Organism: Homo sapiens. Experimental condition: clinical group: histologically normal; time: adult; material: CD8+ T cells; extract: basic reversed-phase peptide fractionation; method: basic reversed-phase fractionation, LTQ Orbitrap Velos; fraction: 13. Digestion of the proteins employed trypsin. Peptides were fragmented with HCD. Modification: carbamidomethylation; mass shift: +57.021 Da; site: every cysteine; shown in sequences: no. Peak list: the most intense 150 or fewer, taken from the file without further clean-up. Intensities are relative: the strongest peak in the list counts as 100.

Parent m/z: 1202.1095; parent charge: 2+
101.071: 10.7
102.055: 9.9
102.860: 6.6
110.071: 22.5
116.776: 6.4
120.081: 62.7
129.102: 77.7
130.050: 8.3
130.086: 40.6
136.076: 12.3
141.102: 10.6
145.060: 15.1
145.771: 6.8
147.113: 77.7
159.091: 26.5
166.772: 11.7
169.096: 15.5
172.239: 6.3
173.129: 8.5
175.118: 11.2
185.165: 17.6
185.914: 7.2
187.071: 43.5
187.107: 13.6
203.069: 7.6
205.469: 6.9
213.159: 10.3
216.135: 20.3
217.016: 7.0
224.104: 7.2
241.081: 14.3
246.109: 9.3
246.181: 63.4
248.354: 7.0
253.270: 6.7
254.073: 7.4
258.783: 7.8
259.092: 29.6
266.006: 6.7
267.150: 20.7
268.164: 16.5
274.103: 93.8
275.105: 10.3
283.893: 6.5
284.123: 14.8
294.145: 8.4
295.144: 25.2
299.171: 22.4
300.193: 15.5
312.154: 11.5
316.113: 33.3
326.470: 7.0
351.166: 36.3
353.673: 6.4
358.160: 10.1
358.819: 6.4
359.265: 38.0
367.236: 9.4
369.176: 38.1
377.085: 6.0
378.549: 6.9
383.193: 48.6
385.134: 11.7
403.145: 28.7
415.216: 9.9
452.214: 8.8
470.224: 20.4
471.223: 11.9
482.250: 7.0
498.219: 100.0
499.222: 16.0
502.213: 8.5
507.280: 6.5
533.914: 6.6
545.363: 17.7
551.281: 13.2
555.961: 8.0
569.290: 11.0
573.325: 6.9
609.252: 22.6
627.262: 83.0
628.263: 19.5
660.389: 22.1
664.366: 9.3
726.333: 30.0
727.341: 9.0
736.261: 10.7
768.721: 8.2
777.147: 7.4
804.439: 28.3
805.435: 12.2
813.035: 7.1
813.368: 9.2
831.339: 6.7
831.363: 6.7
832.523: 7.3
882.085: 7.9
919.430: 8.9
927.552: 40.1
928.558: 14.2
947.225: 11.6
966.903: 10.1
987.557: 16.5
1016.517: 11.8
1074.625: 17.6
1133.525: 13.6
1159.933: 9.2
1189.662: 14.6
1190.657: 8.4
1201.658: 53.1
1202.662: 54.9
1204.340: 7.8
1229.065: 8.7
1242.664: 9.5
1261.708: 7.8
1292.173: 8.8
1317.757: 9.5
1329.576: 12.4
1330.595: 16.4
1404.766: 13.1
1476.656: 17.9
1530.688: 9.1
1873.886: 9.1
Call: [-17.0265]-QLSGEEVSWSKDFPAVDSVLVK
Match confidence: 99%
Molecular formula: C109H167N25O36
Theoretical neutral mass: 2402.2006 Da
Precursor error: +1.6 ppm
Bonds covered: 16 of 21
Taxon: Homo sapiens
Observed mass: 2402.204 Da
Order taken from the database: Q1-S3, P14-V16, S18-V19
Fragment matches: Q immonium at 101.071, E immonium at 102.055, F immonium at 120.081, y(1)-H2O at 129.102, y(1)-NH3 at 130.086, int. PA-CO at 141.102, int. SG at 145.060, y(1) at 147.113, W immonium at 159.091, int. PA at 169.096, int. VL-CO at 185.165, int. GE at 187.071, int. VS at 187.107, int. VL at 213.159, int. SK at 216.135, int. EE-H2O at 241.081, y(2) at 246.181, int. EE at 259.092, int. PAV at 268.164, int. SGE at 274.103, int. SGE+i at 275.105, b(3)-H2O at 294.145, int. SVL at 300.193, b(3) at 312.154, int. GEE at 316.113, b(4)-H2O at 351.166, int. EEV at 358.160, y(3) at 359.265, b(4) at 369.176, int. PAVD at 383.193, int. SGEE at 403.145, int. DSVL at 415.216, a(5) at 470.224, a(5)+i at 471.223, b(5) at 498.219, b(5)+i at 499.222, y(5) at 545.363, int. PAVDSV at 569.290, b(6)-H2O at 609.252, b(6) at 627.262, b(6)+i at 628.263, y(6) at 660.389, b(7) at 726.333, b(7)+i at 727.341, b(8) at 813.368, y(9) at 927.552, y(9)+i at 928.558, y(10) at 1074.625, y(11) at 1189.662, y(11)+i at 1190.657, y(12) at 1317.757, b(12) at 1329.576, y(13) at 1404.766, b(13) at 1476.656